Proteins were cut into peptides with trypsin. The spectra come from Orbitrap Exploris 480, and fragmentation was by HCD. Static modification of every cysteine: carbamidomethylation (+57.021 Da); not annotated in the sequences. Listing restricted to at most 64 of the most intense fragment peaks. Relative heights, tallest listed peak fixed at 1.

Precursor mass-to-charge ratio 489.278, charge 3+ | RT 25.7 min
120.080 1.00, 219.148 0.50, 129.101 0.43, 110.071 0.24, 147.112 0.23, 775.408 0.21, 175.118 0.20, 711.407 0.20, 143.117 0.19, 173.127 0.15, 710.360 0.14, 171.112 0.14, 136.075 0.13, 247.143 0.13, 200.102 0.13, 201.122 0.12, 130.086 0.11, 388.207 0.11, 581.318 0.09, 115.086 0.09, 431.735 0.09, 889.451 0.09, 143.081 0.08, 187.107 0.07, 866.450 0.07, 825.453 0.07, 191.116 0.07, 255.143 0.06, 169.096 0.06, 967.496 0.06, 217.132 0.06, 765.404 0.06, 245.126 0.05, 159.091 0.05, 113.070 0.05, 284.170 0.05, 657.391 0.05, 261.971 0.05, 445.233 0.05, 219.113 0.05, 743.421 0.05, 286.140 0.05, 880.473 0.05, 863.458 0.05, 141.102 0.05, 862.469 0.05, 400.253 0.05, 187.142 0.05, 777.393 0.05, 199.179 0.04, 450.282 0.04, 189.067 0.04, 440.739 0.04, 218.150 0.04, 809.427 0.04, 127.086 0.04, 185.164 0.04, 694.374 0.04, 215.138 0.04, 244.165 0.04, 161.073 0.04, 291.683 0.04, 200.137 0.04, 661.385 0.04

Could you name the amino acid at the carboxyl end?
Lysine, written K.

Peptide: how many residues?
The peptide is 13 residues long.

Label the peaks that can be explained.
y1 +K (147.11); y3 +FR (450.28); y4 +M (581.32); y5 +E (710.36); y6 +V (809.43); y7 +G (866.45); y8 +T (967.50); b2 +KA (200.14); b4 +TV (400.25); b7 +VTG (657.39); y1-H2O (129.10); y1-NH3 (130.09); y3-NH3^2 (217.13); b6-H2O^2 (291.68); int GVE (286.14); imm F (120.08)

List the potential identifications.
KATVVTGVEMFRK - 0.99

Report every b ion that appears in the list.
b2, b4 and b7.

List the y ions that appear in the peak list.
y1, y3, y4, y5, y6, y7 and y8.

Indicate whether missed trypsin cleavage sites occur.
Uncut after K1 and R12; total 2.